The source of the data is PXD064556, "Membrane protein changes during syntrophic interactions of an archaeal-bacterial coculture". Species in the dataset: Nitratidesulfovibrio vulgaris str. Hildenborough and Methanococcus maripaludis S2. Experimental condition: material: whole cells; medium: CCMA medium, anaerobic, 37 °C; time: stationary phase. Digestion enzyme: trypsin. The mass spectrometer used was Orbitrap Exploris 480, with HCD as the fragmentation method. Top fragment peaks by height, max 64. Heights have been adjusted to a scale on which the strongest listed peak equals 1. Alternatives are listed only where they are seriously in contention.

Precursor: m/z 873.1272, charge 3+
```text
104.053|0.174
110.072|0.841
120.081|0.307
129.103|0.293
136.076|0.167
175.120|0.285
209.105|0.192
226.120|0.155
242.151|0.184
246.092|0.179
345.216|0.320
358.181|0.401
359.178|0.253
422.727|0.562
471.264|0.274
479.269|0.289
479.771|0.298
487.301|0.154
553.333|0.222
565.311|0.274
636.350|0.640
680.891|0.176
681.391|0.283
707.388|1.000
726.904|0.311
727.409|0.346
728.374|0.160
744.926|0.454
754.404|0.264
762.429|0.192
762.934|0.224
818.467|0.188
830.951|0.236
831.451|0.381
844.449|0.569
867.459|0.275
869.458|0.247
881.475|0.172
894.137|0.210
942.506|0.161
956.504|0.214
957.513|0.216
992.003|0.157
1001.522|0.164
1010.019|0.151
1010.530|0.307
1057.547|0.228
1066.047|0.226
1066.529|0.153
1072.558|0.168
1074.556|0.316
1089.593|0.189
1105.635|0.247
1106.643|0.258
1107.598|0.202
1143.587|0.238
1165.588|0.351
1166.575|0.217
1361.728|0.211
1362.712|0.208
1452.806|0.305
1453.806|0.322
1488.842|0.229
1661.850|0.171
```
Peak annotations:
707.39: y7
110.07: immonium H
636.35: y6
844.45: y8
422.73: y8++
358.18: b3
831.45: y16++ iso1
727.41: y14++ iso1
1453.81: y14 iso1
726.90: y14++
120.08: immonium F
1452.81: y14
479.77: y9++ iso1
479.27: y9++
175.12: y1
867.46: precursor-NH3+++
565.31: y5
471.26: b4
1143.59: y11
830.95: y16++
762.93: y15++ iso1
209.11: HA internal
762.43: y15++
242.15: LQ internal
881.48: y17++
1072.56: y10
1001.52: y19-NH3++
728.37: b6
1010.02: y19++
Best candidate: [Gln->pyro-Glu]-QFVLQEQTHAPVIADLHAAGVSFR (near certain, 99%)
Modified residues: cyclisation to pyroglutamate on the N-terminus; Theoretical neutral mass: 2616.3449 Da; Intensity explained: 55%; Bond coverage: 16 of 23; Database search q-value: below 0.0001; Source protein: Uncharacterized protein (DVU_0595, Q72EI3); Location: 49-72; Organism: Nitratidesulfovibrio vulgaris; Residues the ladder does not order: Q1-V3, P11-I13, G20-F23